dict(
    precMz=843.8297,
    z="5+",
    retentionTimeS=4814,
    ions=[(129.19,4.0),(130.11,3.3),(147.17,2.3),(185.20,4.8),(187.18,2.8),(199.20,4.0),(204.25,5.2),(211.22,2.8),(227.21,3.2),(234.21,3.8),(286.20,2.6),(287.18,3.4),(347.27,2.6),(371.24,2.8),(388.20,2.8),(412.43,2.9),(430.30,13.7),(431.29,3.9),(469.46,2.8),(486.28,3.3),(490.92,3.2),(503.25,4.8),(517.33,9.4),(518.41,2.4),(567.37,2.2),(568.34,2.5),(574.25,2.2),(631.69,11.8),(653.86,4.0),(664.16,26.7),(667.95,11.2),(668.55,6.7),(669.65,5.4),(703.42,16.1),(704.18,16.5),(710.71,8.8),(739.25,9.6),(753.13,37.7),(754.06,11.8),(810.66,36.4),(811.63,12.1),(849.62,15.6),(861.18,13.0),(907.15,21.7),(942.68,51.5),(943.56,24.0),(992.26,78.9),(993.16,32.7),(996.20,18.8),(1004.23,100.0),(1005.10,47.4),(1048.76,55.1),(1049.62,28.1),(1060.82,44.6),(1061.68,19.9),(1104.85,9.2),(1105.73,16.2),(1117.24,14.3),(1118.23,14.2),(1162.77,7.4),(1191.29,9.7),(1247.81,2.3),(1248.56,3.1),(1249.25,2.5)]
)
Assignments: 147.17 is y1, 204.25 is y2, 430.30 is y4, 517.33 is y5, 664.16 is y6, 710.71 is y12++, 849.62 is y14++, 907.15 is y15++, 942.68 is y16++, 992.26 is y17++, 1048.76 is y18++, 1104.85 is y19++, 1162.77 is y20++, 1191.29 is y21++, 490.92 is b9++, 667.95 is b13++, 703.42 is b14++, 753.13 is b15++, 810.66 is b16++, 861.18 is b17++, 631.69 is b19+++, 1004.23 is b20++, 1060.82 is b21++, 1117.24 is b22++, 129.19 is y1-H2O, 187.18 is y2-NH3, 431.29 is y4 M+1, 518.41 is y5 M+1
Putative peptide: GRSPGQLQRPTGVAVDTNGDIIVADYDNRWVSIFSPEGK [near certain, 98%]
Formula: C184H288N54O60
Calculated mass: 4214.1145 Da
Error: -0.6 ppm
Bond coverage: 20 of 38
Protein: Tripartite motif-containing protein 3 (Trim3, Q9R1R2)
Species: Mus musculus
Order not shown by the fragments: G1-R9, P10-V13, Y26-D27, N28-I33, P36-E37

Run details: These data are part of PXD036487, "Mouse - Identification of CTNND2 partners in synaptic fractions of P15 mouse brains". The sample originates from Mus musculus. Sample conditions: strain: Swiss; material: brain synaptic membrane fraction; time: postnatal day 15. The proteins underwent trypsin digestion. The measurements used Orbitrap Fusion as the mass spectrometer and HCD for fragmentation. Low-resolution MS/MS; allow 0.5 m/z on fragment masses.